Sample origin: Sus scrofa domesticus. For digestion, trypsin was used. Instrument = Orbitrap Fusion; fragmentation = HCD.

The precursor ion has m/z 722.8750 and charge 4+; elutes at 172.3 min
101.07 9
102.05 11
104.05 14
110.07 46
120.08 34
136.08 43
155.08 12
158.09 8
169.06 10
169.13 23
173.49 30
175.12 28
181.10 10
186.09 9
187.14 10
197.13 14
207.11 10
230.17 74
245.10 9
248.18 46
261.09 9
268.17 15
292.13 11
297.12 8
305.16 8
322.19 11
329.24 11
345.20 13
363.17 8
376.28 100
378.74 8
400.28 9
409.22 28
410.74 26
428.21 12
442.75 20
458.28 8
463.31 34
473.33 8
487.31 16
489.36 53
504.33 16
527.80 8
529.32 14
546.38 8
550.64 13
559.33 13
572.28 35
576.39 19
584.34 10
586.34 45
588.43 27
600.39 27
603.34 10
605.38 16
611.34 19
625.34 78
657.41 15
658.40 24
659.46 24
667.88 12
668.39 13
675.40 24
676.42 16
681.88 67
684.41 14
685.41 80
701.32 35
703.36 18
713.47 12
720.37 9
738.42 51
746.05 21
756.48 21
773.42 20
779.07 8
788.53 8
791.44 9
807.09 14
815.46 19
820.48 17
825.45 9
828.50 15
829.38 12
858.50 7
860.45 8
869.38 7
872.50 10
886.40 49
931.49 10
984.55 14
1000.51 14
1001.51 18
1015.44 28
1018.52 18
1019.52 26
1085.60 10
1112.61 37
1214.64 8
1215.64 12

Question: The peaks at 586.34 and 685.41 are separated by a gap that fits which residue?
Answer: The match is valine (V): gap 99.07, residue mass 99.07.

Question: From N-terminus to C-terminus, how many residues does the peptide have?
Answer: Peptide length = 24 residues.

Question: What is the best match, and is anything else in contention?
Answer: {"[+229.1629]-VAEGVPTTQHLLPGLMEGQEYSFR": "99%"}

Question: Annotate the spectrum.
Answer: immonium Q at 101.07; immonium E at 102.05; immonium M at 104.05; immonium H at 110.07; immonium F at 120.08; immonium Y at 136.08; y1-NH3 at 158.09; y1 at 175.12; intact tag at 230.17; internal LPG at 268.17; y2-NH3 at 305.16; y2 at 322.19; b1 at 329.24; b2 at 400.28; y3 at 409.22; internal PTTQ at 428.21; b3 at 529.32; y4 at 572.28; b4 at 586.34; b10^2 at 625.34; a5 at 657.41; b11^2 at 681.88; b5 at 685.41; y5 at 701.32; b12^2 at 738.42; b14^2 at 815.46; y6 at 829.38; y7-NH3 at 869.38; y7 at 886.40; b8 at 984.55; y8 at 1015.44; b9 at 1112.61

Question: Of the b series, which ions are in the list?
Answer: b1, b2, b3, b4, b5, b8, b9, b10, b11, b12 and b14.

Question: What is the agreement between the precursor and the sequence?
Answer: The error is -1.1 ppm relative to the theoretical m/z of 722.8758.

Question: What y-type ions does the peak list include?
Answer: y1, y2, y3, y4, y5, y6, y7 and y8.

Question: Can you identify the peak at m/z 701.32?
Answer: For m/z 701.32, the assignment is y5: the last 5 residues (EYSFR), charge 1+.